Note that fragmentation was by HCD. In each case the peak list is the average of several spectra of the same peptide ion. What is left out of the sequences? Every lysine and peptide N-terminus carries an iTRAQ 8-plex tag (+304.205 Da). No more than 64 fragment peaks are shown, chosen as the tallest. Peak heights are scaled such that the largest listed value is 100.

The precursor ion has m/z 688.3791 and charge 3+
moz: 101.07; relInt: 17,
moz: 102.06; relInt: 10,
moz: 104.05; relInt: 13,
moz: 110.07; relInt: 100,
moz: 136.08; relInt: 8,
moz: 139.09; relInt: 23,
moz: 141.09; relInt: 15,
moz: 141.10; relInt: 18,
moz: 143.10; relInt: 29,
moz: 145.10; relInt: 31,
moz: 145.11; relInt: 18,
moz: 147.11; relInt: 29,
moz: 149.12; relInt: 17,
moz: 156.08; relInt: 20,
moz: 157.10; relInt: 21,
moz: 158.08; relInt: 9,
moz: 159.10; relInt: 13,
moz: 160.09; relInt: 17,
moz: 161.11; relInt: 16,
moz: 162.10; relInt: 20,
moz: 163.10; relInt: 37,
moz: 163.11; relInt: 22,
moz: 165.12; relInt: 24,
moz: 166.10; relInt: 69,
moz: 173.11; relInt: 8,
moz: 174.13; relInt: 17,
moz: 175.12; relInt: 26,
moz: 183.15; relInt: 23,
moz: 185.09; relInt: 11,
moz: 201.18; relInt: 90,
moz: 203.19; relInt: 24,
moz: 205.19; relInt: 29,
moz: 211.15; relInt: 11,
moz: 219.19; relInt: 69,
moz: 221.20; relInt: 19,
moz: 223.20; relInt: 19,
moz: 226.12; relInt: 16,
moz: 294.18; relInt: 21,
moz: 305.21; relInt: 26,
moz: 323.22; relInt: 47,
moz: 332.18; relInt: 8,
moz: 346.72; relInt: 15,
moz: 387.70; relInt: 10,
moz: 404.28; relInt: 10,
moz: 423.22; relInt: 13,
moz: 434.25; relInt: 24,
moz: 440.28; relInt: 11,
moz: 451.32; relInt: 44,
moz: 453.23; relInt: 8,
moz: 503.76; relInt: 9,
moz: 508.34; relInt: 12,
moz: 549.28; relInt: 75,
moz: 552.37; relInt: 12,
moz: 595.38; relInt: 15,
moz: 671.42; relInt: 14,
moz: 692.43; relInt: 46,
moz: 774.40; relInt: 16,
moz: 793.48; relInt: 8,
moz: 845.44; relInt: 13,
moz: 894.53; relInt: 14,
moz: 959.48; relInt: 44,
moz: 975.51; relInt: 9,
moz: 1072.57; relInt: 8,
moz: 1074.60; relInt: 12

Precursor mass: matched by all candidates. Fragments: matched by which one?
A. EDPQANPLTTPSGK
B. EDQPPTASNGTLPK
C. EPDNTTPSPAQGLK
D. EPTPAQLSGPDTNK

The answer is A.

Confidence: 0.99
What each peak is:
immonium Q: 101.07
immonium E: 102.06
whole tag: 305.21
y_4++: 346.72
b_1: 434.25
y_1: 451.32
y_2: 508.34
b_2: 549.28
y_3: 595.38
y_4: 692.43
b_4: 774.40
y_5: 793.48
b_5: 845.44
y_6: 894.53
b_6: 959.48